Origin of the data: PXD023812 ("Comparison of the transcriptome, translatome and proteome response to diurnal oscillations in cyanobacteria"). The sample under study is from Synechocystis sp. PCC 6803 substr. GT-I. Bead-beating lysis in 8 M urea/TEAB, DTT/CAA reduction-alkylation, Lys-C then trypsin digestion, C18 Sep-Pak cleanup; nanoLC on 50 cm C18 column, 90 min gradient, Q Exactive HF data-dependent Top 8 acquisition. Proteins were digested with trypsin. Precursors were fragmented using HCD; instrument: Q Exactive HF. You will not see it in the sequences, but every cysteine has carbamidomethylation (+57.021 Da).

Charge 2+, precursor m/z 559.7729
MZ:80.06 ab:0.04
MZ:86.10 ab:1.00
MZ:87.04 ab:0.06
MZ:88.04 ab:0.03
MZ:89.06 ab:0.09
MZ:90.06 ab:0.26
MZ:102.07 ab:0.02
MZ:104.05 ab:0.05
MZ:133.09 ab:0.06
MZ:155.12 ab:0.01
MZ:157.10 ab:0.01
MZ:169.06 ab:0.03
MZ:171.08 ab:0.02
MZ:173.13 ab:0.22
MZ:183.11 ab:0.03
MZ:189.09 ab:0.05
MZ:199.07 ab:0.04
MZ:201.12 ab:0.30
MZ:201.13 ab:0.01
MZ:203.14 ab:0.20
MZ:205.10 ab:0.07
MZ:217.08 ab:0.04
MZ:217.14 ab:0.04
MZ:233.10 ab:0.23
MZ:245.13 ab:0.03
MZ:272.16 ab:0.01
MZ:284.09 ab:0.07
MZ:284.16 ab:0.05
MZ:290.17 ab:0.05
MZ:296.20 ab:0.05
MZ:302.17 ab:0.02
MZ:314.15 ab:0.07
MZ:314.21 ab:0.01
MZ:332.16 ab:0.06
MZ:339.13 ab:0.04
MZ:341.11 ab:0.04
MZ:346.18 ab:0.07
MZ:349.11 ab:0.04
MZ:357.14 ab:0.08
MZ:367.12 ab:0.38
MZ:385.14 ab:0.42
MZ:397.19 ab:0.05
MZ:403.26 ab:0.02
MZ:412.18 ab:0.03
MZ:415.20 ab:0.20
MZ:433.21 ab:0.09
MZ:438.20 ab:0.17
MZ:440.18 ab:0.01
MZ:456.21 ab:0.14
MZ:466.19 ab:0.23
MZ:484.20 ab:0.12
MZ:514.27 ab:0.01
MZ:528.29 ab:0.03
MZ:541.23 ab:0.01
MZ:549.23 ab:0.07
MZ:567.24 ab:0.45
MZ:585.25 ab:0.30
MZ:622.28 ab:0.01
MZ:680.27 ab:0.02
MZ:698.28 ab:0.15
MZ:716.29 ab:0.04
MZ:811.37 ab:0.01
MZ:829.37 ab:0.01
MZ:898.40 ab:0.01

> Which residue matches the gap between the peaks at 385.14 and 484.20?
The gap is 99.06, which matches valine (V), residue mass 99.07.

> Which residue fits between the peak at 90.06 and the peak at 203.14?
For a gap of 113.08, the match is leucine or isoleucine (L/I), with residue mass 113.08.

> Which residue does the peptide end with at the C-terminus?
The residue is alanine (A).

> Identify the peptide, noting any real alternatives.
[Gln->pyro-Glu]-QGDTVTMISLA
Confidence: 0.99
Also possible: none found

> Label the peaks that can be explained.
86.10 -> imm. L/I; 88.04 -> imm. D; 90.06 -> y1; 104.05 -> imm. M; 169.06 -> b2; 173.13 -> internal TV-CO; 183.11 -> internal TV-H2O; 189.09 -> internal DT-CO; 199.07 -> internal DT-H2O; 201.12 -> internal TV; 203.14 -> y2; 205.10 -> internal TM-CO; 217.08 -> internal DT; 217.14 -> internal MI-CO; 233.10 -> internal TM; 245.13 -> internal MI; 272.16 -> y3-H2O; 284.09 -> b3; 284.16 -> internal TVT-H2O; 290.17 -> y3; 296.20 -> internal ISL-H2O; 302.17 -> internal TVT; 314.15 -> internal VTM-H2O; 314.21 -> internal ISL; 332.16 -> internal VTM; 346.18 -> internal TMI; 357.14 -> a4; 367.12 -> b4-H2O; 385.14 -> b4; 403.26 -> y4; 433.21 -> internal TVTM; 456.21 -> a5; 466.19 -> b5-H2O; 484.20 -> b5; 567.24 -> b6-H2O; 585.25 -> b6; 698.28 -> b7-H2O; 716.29 -> b7; 811.37 -> b8-H2O; 829.37 -> b8; 898.40 -> b9-H2O

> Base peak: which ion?
The ion imm. L/I accounts for m/z 86.10: the immonium ion of leucine or isoleucine.

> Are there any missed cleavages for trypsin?
The peptide contains none.

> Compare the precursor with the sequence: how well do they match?
By calculation the m/z is 559.7735, which means an error of -1.1 ppm.

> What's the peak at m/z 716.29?
m/z 716.29: b7, the first 7 residues (QGDTVTM), charge 1+.